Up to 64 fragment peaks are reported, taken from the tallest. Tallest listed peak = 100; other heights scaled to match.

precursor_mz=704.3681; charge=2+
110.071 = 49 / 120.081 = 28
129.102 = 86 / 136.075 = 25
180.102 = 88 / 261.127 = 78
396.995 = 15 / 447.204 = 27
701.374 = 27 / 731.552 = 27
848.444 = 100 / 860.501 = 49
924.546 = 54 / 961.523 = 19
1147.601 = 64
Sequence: LM[Oxidation]WLFGC[Carbamidomethyl]PLVR
Estimated probability: 90%
Elemental formula: C66H102N16O14S2; Share of listed intensity explained: 47%; Bond coverage: 4 of 10; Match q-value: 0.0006; From protein: Phosphoribosylformylglycinamidine synthase (Pfas, Q5SUR0); Position in protein: 60-70; Observed mass: 1406.722 Da; Order not fixed by the main ion series: L1-M2, G6-R11
Fragment annotation: 120.081 = imm(F), 261.127 = b2, 447.204 = b3, 701.374 = y6, 848.444 = y7, 961.523 = y8, 1147.601 = y9

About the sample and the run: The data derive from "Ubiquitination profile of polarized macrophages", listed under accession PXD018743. The sample material stems from Mus musculus. Recorded for this sample: material: macrophages; treatment: interleukin-4; extract: K-ε-GG ubiquitin remnant peptide enrichment. Digestion: trypsin. These are HCD spectra acquired on Q Exactive.